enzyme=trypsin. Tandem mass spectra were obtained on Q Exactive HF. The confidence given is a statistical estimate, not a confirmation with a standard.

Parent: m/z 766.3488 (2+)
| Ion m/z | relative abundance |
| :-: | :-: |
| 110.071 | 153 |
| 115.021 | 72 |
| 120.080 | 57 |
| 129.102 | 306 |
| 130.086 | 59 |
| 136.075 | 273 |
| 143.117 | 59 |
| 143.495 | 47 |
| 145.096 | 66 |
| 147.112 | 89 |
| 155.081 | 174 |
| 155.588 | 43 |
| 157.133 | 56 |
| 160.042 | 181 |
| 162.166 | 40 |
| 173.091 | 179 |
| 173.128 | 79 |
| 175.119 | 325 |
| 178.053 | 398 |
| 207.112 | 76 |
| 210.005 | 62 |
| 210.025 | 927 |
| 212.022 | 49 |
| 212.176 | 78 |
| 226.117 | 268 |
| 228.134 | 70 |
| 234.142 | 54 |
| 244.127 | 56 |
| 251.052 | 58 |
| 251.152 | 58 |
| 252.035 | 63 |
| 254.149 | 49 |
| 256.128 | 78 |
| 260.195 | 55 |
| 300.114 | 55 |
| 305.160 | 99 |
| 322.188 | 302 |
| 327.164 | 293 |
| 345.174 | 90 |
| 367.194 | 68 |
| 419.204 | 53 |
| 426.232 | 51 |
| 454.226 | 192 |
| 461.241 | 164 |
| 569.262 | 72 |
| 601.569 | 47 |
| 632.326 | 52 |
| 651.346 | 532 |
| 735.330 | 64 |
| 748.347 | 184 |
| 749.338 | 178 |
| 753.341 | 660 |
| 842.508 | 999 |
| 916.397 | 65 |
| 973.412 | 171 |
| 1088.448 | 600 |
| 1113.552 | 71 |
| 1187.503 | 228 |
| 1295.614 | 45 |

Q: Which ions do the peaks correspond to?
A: 129.102 [y(1)-H2O+]; 130.086 [y(1)-NH3+]; 136.075 [imm(Y)]; 145.096 [a(2)+]; 147.112 [y(1)+]; 155.081 [b(2)-H2O+]; 173.091 [b(2)+]; 226.117 [b(3)-H2O+]; 234.142 [y(2)+]; 244.127 [b(3)+]; 300.114 [internal-PSD]; 327.164 [b(4)-H2O+]; 345.174 [b(4)+]; 426.232 [b(5)-H2O+]; 454.226 [y(4)+]; 569.262 [y(5)+]; 735.330 [y(7)-H2O+]; 753.341 [y(7)+]; 916.397 [y(8)+]; 973.412 [y(9)+]; 1088.448 [y(10)+]; 1187.503 [y(11)+]

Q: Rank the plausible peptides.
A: ATATVDGYPSDYGSK [0.99]